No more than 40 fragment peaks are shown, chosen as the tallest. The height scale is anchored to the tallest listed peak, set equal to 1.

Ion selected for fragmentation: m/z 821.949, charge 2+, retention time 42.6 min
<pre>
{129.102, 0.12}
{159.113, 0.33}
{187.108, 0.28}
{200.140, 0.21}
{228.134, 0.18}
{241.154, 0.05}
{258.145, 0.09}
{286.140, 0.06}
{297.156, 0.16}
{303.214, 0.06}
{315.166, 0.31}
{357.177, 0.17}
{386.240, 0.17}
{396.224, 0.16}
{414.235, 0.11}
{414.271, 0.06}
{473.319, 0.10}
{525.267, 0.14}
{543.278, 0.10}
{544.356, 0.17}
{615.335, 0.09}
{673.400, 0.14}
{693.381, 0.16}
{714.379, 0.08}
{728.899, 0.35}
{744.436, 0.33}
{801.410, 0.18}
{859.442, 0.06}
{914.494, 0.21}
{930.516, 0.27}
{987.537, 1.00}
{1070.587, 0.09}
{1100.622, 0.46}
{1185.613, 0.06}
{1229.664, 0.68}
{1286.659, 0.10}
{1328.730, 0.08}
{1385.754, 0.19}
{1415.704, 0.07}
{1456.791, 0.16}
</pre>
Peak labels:
mz,ion
987.537,y9
1229.664,y11
1100.622,y10
728.899,y14^2
744.436,y7
159.113,a2
315.166,b4
187.108,b2
930.516,y8
1385.754,y13
228.134,internal VAG
357.177,internal AGVE
386.240,a5
544.356,y5
1456.791,y14
297.156,b4-H2O
693.381,y13^2
396.224,b5-H2O
673.400,y6
525.267,b6-H2O
129.102,y1-H2O
414.235,b5
473.319,y4
543.278,b6
258.145,b3
615.335,y11^2
1328.730,y12
286.140,internal GVE
303.214,y2
Candidates, best first: {"SVAGVELGWAEAGIRK": "almost certain, 99%"}
Mods: none; Formula: C73H119N21O22; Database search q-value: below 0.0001; Species: Cupriavidus necator; Measured neutral mass: 1641.883 Da

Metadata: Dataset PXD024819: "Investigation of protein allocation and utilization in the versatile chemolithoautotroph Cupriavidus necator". In terms of species, the sample is from Cupriavidus necator H16. Peptides were produced with trypsin as the protease. Setup: Q Exactive HF, HCD.